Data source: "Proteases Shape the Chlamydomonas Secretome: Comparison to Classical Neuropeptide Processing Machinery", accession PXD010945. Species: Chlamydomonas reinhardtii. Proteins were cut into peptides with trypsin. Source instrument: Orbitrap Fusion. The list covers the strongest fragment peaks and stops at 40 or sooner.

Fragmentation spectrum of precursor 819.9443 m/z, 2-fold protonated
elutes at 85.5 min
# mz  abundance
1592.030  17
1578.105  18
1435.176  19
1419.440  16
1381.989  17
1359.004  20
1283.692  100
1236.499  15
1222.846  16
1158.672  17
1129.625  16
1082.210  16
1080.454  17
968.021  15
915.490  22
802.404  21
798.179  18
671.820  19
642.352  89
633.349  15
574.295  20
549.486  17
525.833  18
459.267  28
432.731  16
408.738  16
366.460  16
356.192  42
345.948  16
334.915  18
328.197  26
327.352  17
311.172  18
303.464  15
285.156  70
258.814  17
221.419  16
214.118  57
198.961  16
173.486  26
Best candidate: AAAAAPGTLLEVDVGQR, 99%
PTMs: none; Formula: C70H119N21O24; Share of listed intensity explained: 53%; Bond coverage: 8 of 16; Protein match: Thioredoxin domain-containing protein (CHLRE_07g315100v5, A0A2K3DIN0); Taxon: Chlamydomonas reinhardtii; Precursor neutral mass: 1637.874 Da
Annotation: 214.118 (b3), 285.156 (b4), 311.172 (AAAP internal), 328.197 (a5), 356.192 (b5), 459.267 (y4), 574.295 (y5), 633.349 (y12-H2O++), 642.352 (y12++), 802.404 (y7), 915.490 (y8), 1129.625 (y10), 1283.692 (y12)